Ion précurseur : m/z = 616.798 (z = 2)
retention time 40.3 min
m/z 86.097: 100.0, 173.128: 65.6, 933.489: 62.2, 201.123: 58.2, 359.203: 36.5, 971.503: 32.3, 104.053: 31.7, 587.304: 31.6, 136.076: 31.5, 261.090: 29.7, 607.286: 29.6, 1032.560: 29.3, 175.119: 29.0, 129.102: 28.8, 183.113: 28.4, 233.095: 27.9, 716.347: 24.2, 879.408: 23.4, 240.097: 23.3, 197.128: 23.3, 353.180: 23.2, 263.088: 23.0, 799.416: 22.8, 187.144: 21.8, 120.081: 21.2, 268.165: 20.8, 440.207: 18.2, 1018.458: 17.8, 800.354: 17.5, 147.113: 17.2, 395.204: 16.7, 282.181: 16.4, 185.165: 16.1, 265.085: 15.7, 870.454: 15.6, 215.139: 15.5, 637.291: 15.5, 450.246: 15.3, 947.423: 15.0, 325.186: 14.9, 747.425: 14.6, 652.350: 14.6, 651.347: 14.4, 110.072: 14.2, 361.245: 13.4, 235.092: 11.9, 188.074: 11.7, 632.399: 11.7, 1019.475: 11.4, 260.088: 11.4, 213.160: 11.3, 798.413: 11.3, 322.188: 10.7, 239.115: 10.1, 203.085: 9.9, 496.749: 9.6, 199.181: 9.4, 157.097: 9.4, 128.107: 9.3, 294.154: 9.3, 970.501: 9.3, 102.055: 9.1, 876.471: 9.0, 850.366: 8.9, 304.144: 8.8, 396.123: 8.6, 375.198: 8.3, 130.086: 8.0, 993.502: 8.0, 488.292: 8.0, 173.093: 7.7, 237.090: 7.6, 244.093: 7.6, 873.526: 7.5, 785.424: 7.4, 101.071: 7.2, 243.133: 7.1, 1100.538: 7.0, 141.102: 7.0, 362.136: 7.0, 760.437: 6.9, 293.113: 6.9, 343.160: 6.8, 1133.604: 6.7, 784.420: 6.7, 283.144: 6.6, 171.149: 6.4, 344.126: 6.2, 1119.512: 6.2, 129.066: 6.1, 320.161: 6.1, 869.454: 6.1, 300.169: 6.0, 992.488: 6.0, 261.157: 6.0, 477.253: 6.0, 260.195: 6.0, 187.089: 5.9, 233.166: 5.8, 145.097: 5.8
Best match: ITAFYYDPSR (confident)
Modified residues: none
Molecular formula: C58H81N13O17
Theoretical neutral mass: 1231.5873 Da
Matched intensity: 23%
Backbone bonds with an ion: 7 of 9
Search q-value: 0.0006
Residues the ladder does not order: Y6-D7, P8-S9
Annotated peaks:
m/z 86.097: L/I immonium
m/z 120.081: F immonium
m/z 136.076: Y immonium
m/z 175.119: y1
m/z 187.144: a2
m/z 197.128: b2-H2O
m/z 215.139: b2
m/z 268.165: b3-H2O
m/z 320.161: internal-TAF
m/z 359.203: y3
m/z 637.291: y5
m/z 800.354: y6
m/z 947.423: y7
m/z 1018.458: y8
m/z 1119.512: y9

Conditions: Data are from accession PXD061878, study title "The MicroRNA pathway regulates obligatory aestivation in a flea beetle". The sample under study is from Psylliodes chrysocephalus. Sample conditions: material: whole body, adult females (pool of 4). Digestion was done with trypsin. Fragmentation: HCD; instrument: Q Exactive.